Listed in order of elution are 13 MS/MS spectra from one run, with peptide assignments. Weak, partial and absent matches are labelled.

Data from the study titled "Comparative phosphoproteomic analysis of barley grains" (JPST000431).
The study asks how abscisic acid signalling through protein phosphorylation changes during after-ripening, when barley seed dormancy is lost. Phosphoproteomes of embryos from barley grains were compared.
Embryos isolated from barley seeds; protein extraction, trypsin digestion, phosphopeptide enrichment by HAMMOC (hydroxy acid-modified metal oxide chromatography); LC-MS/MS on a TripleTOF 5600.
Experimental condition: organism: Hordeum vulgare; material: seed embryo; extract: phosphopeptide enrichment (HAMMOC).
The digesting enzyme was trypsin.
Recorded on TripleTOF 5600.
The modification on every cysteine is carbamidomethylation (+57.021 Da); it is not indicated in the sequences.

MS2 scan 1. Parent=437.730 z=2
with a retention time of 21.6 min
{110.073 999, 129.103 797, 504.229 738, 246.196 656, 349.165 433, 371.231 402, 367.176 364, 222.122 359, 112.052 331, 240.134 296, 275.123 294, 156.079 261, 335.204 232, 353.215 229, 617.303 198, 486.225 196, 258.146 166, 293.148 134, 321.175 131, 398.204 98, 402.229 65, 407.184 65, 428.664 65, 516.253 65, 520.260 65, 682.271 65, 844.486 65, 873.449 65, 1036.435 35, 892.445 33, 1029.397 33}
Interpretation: EKLPGGHH (0.98)
Formula: C38H59N13O11
Matched intensity: 45%
Order taken from the database: E1-K2, G5-H7
Annotation: 110.07: imm. H, 504.23: y5, 349.17: int PGGH, 371.23: b3, 240.13: b2-H2O, 156.08: y1, 353.22: b3-H2O, 258.15: b2, 407.18: y4

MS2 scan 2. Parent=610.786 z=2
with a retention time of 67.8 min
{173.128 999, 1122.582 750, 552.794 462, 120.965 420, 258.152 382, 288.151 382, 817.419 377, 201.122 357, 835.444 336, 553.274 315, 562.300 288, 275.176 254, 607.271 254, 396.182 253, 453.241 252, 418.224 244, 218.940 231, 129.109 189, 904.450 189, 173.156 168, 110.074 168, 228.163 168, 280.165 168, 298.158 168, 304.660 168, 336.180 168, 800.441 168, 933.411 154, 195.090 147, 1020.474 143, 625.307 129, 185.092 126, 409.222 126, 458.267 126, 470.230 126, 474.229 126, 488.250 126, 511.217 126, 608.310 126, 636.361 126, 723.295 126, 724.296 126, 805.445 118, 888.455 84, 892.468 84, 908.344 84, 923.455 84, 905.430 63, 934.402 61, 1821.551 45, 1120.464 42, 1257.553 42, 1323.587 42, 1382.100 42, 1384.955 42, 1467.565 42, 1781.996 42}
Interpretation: SLSPLHGSS(ph)QK (0.45) / SLSPLHGS(ph)SQK (0.45)
Annotation (best match): 173.13: a2, 288.15: b3, 201.12: b2, 835.44: y8-H3PO4, 275.18: y2, 418.22: y8-H3PO4++, 110.07: imm. H, 933.41: y8, 625.31: y6-H3PO4, 488.25: y5-H3PO4, 723.30: y6

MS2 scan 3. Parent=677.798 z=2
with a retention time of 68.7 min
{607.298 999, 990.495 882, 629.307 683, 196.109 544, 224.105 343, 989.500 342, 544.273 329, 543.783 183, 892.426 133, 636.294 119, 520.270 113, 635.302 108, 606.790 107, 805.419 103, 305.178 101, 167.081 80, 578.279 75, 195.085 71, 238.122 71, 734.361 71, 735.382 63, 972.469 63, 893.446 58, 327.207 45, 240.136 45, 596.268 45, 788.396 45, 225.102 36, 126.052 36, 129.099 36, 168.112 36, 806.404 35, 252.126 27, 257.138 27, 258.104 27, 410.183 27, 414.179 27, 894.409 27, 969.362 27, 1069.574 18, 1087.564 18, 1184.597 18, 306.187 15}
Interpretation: TS(ph)PPSAVDGSASAK (0.90) / T(ph)SPPSAVDGSASAK (0.05)
Formula: C52H88N15O25P
Matched intensity: 21%
Order taken from the database: T1-S2, G9-A11, S12-K14
Annotation (best match): 989.50: y11, 543.78: y12++, 892.43: y10, 520.27: y6, 635.30: y7, 805.42: y9, 305.18: y3, 578.28: y13-H3PO4++, 734.36: y8, 972.47: y11-NH3

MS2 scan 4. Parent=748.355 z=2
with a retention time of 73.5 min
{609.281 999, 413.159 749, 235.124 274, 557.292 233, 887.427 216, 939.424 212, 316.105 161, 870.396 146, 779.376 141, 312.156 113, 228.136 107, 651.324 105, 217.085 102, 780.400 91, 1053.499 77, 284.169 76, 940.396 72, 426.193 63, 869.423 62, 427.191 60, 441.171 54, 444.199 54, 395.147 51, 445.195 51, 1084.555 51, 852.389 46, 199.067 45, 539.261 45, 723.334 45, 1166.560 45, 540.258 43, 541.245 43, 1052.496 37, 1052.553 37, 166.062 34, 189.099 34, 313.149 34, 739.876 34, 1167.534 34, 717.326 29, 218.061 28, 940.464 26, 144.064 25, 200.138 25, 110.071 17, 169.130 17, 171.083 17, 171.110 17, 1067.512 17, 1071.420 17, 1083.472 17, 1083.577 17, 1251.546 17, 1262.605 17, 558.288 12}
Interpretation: DTLNLCGIPVPHC (0.99)
Formula: C63H102N18O20S2
Matched intensity: 70%
Order taken from the database: D1-T2, G7-I8, P9-V10, H12-C13
Annotation: 609.28: y5, 413.16: y3, 557.29: b5, 887.43: b8, 939.42: y8, 316.11: y2, 870.40: b8-NH3, 779.38: y7, 312.16: b3-H2O, 228.14: int LN, 217.09: b2, 426.19: b4-H2O, 869.42: b8-H2O, 427.19: b4-NH3, 395.15: y3-H2O, 1166.56: y10, 540.26: b5-NH3, 1052.50: y9, 717.33: b6, 200.14: int LN-CO, 110.07: imm. H, 1262.61: y11-NH3

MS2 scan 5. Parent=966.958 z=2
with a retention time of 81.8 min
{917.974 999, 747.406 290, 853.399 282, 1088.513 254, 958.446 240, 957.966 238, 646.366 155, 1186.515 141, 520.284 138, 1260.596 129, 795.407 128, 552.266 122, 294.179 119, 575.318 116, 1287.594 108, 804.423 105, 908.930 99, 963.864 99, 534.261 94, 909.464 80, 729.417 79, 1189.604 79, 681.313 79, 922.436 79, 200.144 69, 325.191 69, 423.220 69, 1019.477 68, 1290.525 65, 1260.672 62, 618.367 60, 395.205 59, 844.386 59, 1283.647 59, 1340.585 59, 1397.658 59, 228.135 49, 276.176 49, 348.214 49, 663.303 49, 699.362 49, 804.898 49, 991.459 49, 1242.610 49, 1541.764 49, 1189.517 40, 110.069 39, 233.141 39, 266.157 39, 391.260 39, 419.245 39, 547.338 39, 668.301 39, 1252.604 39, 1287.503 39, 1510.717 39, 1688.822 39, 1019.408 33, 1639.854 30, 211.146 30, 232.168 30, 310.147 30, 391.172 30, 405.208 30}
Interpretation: NLPLHATPS(ph)QLEEEFK (0.99)
Formula: C83H130N21O30P
Matched intensity: 71%
Order taken from the database: N1-L2, L4-A6, P8-S9, Q10-L11, F15-K16
Annotation: 917.97: precursor-H3PO4++, 747.41: b7, 853.40: y14++, 1088.51: y9-H3PO4, 958.45: precursor-NH3++, 957.97: precursor-H2O++, 646.37: b6, 1186.52: y9, 520.28: int PLHAT, 1260.60: y11-H3PO4, 552.27: y4, 294.18: y2, 804.42: y14-H3PO4++, 534.26: y4-H2O, 729.42: b7-H2O, 681.31: y5, 922.44: y7, 325.19: b3, 423.22: y3, 618.37: a6, 844.39: y14-H2O++, 1340.59: y11-H2O, 1397.66: y12-H3PO4, 228.14: b2, 663.30: y5-H2O, 991.46: y8-H3PO4, 1541.76: b14-H3PO4, 110.07: imm. H, 1252.60: b11, 1510.72: b13, 1688.82: b15-H3PO4, 211.15: int LP, 405.21: y3-H2O

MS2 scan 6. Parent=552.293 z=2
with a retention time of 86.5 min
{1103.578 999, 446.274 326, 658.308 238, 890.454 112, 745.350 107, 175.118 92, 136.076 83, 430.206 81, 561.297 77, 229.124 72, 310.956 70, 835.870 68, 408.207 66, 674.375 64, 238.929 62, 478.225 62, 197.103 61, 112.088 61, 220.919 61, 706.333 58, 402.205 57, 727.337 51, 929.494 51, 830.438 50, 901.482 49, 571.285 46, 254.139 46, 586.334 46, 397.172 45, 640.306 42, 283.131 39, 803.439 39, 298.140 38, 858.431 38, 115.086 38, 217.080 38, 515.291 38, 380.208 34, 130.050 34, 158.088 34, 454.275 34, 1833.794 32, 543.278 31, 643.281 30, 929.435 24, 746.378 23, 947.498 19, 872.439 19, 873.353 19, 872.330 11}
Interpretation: GRSELDSLAR (0.99)
Formula: C44H78N16O17
Matched intensity: 66%
Order taken from the database: G1-R2
Annotation: 1103.58: precursor, 446.27: y4, 658.31: b6, 890.45: y8, 745.35: b7, 175.12: y1, 430.21: b4, 561.30: y5, 674.38: y6, 197.10: b2-NH3, 112.09: imm. R-NH3, 402.21: a4, 727.34: b7-H2O, 830.44: a8, 640.31: b6-H2O, 803.44: y7, 858.43: b8, 515.29: a5, 543.28: b5, 872.44: y8-H2O

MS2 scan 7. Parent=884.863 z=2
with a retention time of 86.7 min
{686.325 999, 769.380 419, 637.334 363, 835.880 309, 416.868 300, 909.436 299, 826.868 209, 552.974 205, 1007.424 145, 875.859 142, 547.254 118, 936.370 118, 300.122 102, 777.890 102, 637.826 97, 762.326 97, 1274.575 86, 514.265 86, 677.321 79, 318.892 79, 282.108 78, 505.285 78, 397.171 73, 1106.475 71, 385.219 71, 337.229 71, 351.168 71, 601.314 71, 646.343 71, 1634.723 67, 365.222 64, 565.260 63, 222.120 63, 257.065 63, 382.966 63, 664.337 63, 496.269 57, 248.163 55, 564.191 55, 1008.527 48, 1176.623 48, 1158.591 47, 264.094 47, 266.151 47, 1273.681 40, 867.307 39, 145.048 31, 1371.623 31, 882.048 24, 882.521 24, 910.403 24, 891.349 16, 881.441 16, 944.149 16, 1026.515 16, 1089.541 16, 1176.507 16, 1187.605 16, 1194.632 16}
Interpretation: (ac)-SST(ph)PPAVAS(ph)PASEHTK (0.45) / (ac)-S(ph)STPPAVAS(ph)PASEHTK (0.45) / (ac)-SS(ph)TPPAVAS(ph)PASEHTK (0.10)
Annotation (best match): 686.33: y13++, 769.38: y7, 637.33: y13-H3PO4++, 835.88: precursor-H3PO4++, 909.44: y9-H3PO4, 1007.42: y9, 875.86: precursor-H2O++, 936.37: y8, 300.12: b3-H3PO4, 1274.58: y12, 514.27: y4, 677.32: y13-H2O++, 397.17: b4-H3PO4, 1106.48: y10, 385.22: y3, 565.26: b6-H3PO4, 664.34: b7-H3PO4, 248.16: y2, 1008.53: y10-H3PO4, 1176.62: y12-H3PO4, 266.15: int PPA, 1371.62: y13

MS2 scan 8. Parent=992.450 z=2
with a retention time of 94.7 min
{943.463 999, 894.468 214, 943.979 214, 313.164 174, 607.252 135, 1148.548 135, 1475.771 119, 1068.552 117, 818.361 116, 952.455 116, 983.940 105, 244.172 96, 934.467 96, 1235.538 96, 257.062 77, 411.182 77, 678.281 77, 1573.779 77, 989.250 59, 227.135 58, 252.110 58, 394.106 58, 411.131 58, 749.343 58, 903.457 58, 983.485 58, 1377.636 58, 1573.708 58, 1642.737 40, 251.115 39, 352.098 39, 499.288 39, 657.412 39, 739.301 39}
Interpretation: SRS(ph)PVAASPVVNGEAAS(ph)PK (0.65) / S(ph)RSPVAASPVVNGEAAS(ph)PK (0.10) / SRS(ph)PVAAS(ph)PVVNGEAASPK (0.10)
Annotation (best match): 943.46: precursor-H3PO4++, 313.16: b3-H3PO4, 607.25: b5, 1148.55: y11, 1475.77: b16-H3PO4, 818.36: b8-H2O, 983.94: precursor-NH3++, 1573.78: y16, 227.14: y2-NH3, 394.11: b3-NH3, 411.13: b3, 749.34: b7, 1377.64: y14, 1573.71: b16, 1642.74: b17-H3PO4, 739.30: y7

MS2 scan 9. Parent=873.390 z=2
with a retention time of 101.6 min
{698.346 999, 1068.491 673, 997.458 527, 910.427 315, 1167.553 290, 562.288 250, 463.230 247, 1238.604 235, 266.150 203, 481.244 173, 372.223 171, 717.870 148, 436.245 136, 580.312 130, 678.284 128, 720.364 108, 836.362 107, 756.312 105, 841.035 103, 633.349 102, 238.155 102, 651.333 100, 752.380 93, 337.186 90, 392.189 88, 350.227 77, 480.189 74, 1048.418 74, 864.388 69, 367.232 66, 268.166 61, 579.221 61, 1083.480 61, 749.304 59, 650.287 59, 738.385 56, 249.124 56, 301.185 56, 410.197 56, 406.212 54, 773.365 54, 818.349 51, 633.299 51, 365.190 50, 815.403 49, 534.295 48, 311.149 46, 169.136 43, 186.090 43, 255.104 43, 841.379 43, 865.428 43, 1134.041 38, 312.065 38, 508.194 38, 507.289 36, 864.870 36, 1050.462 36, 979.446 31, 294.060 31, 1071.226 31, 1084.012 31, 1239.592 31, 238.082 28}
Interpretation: GSS(ph)PVAVASPDPGGDAGPK (0.95)
Formula: C70H113N20O30P
Matched intensity: 64%
Order taken from the database: G1-S3, P4-V5, P10-D11, P12-D15, G17-K19
Annotation: 698.35: y8, 1068.49: y12, 997.46: y11, 910.43: y10, 1167.55: y13, 1238.60: y14, 481.24: b6-H3PO4, 372.22: y4, 717.87: y16++, 580.31: b7-H3PO4, 678.28: b7, 836.36: b9, 651.33: b8-H3PO4, 752.38: y17-H3PO4++, 1048.42: b11, 864.39: precursor-H2O++, 367.23: int PVAV, 268.17: int PVA, 579.22: b6, 650.29: a7, 738.39: b9-H3PO4, 301.19: y3, 410.20: b5-H3PO4, 818.35: b9-H2O, 312.07: b3, 864.87: precursor-NH3++, 979.45: y11-H2O

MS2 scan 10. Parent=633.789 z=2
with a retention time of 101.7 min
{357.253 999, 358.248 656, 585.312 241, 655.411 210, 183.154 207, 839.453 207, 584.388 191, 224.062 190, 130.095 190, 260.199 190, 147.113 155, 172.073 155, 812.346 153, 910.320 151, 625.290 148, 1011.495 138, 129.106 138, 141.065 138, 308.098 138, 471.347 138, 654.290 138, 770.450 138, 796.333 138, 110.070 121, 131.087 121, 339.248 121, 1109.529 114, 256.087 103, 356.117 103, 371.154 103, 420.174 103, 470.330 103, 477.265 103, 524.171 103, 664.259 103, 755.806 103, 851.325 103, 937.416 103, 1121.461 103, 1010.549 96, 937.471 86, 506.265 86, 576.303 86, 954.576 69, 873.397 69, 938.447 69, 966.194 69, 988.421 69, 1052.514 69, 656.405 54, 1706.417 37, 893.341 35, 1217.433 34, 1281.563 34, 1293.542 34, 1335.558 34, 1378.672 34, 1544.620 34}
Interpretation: ASGNS(ph)DANLPLK (0.75) / AS(ph)GNSDANLPLK (0.25)
Annotation (best match): 357.25: y3, 655.41: y6, 839.45: y8-H3PO4, 584.39: y5, 260.20: y2, 147.11: y1, 812.35: b9-H3PO4, 910.32: b9, 141.07: b2-H2O, 770.45: y7, 470.33: y4, 477.27: y9-H3PO4++

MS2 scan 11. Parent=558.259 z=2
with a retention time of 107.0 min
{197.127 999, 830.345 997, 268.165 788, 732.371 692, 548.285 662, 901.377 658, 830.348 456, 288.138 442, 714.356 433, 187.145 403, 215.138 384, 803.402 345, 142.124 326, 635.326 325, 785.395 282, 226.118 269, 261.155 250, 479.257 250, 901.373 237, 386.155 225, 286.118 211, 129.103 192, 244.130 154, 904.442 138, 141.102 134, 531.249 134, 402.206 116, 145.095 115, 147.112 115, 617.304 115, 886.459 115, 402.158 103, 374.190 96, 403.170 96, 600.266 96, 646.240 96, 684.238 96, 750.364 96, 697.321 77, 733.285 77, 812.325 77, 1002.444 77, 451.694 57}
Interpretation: LTAPSS(ph)FANK (0.90) / LTAPS(ph)SFANK (0.05)
Formula: C46H75N12O18P
Matched intensity: 65%
Order taken from the database: S5-S6, F7-A8
Annotation (best match): 197.13: b2-H2O, 830.35: y7, 268.17: b3-H2O, 732.37: y7-H3PO4, 548.29: y5-H3PO4, 901.38: y8, 187.15: a2, 215.14: b2, 803.40: y8-H3PO4, 635.33: y6-H3PO4, 261.16: y2, 479.26: y4, 129.10: y1-H2O, 244.13: y2-NH3, 904.44: y9-H3PO4, 402.21: y8-H3PO4++, 147.11: y1, 684.24: int PSS(ph)FAN, 733.29: y6, 812.33: y7-H2O, 1002.44: y9

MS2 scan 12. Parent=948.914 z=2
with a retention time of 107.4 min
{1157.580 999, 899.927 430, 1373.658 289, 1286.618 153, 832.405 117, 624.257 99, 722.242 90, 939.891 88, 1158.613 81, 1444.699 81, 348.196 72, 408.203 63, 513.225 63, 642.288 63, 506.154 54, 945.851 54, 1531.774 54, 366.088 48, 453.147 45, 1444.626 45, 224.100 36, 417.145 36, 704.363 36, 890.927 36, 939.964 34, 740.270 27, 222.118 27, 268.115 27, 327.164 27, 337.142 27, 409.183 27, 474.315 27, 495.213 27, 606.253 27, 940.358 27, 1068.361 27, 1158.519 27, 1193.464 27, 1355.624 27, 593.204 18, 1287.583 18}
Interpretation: S(ph)PTSASEPVEQDDTVVR (0.80)
Annotation: 1157.58: y10, 899.93: precursor-H3PO4++, 1373.66: y12, 1286.62: y11, 832.41: y7, 722.24: b7-H2O, 939.89: precursor-H2O++, 1444.70: y13, 513.23: b6-H3PO4, 453.15: b4, 704.36: y6, 1193.46: b11, 1355.62: y12-H2O, 593.20: b6-H2O

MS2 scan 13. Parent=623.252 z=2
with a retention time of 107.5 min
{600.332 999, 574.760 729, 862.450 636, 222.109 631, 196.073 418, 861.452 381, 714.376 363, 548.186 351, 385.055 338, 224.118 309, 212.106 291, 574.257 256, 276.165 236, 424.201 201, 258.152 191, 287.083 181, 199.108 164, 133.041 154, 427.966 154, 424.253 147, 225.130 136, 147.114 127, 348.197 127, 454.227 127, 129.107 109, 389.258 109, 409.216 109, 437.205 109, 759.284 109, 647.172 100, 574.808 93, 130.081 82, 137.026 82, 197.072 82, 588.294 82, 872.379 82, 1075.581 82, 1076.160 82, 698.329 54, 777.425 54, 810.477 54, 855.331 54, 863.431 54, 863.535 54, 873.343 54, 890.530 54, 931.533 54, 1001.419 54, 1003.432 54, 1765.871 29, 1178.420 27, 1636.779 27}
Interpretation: S(ph)GCFNPNLEK (0.99)
Formula: C49H77N14O20PS
Matched intensity: 37%
Order taken from the database: S1-C3, P6-E9
Annotation: 600.33: y5, 861.45: y7, 714.38: y6, 548.19: b5-H3PO4, 385.06: b3, 574.26: precursor-H3PO4++, 287.08: b3-H3PO4, 133.04: imm. C(cam), 147.11: y1, 454.23: int PNLE, 759.28: b7-H3PO4, 872.38: b8-H3PO4, 1001.42: b9-H3PO4